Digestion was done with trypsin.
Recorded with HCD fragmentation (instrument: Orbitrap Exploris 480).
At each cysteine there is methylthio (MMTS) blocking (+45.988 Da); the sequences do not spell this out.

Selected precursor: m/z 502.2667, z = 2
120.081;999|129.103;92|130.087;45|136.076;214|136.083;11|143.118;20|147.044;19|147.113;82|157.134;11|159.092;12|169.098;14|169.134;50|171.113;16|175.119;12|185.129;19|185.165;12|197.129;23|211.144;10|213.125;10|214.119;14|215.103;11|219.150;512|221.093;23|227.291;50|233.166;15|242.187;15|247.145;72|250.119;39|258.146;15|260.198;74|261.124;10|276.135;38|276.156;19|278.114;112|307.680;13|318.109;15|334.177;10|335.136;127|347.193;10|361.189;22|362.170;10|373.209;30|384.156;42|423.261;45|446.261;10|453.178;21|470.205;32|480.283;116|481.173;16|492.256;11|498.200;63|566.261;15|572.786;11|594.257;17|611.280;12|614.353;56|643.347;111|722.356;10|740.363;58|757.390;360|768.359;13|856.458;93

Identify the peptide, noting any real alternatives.
FVNYGYLK, confident

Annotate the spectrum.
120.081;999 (Imm-F)|129.103;92 (y1-18)|130.087;45 (y1-17)|136.076;214 (Imm-Y)|136.083;11 (unknown)|143.118;20 (unknown)|147.044;19 (unknown)|147.113;82 (y1)|157.134;11 (unknown)|159.092;12 (unknown)|169.098;14 (unknown)|169.134;50 (unknown)|171.113;16 (unknown)|175.119;12 (unknown)|185.129;19 (unknown)|185.165;12 (unknown)|197.129;23 (unknown)|211.144;10 (unknown)|213.125;10 (unknown)|214.119;14 (int VN)|215.103;11 (unknown)|219.150;512 (a2)|221.093;23 (int YG)|227.291;50 (unknown)|233.166;15 (unknown)|242.187;15 (y2-18)|247.145;72 (b2)|250.119;39 (int NY-28)|258.146;15 (unknown)|260.198;74 (y2)|261.124;10 (unknown)|276.135;38 (unknown)|276.156;19 (unknown)|278.114;112 (int NY)|307.680;13 (unknown)|318.109;15 (unknown)|334.177;10 (int GYL)|335.136;127 (int NYG)|347.193;10 (unknown)|361.189;22 (b3)|362.170;10 (unknown)|373.209;30 (unknown)|384.156;42 (int YGY)|423.261;45 (y3)|446.261;10 (unknown)|453.178;21 (unknown)|470.205;32 (unknown)|480.283;116 (y4)|481.173;16 (unknown)|492.256;11 (unknown)|498.200;63 (int NYGY)|566.261;15 (unknown)|572.786;11 (unknown)|594.257;17 (unknown)|611.280;12 (unknown)|614.353;56 (unknown)|643.347;111 (y5)|722.356;10 (unknown)|740.363;58 (y6-17)|757.390;360 (y6)|768.359;13 (unknown)|856.458;93 (y7)

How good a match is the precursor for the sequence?
The m/z should be 502.2660 in theory, so the error is +1.4 ppm.

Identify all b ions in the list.
b2 and b3.

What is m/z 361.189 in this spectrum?
Peak m/z 361.189 -> b3: the first 3 residues (FVN), charge 1+.

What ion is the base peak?
At m/z 120.081 the ion is Imm-F, which denotes the immonium ion of phenylalanine.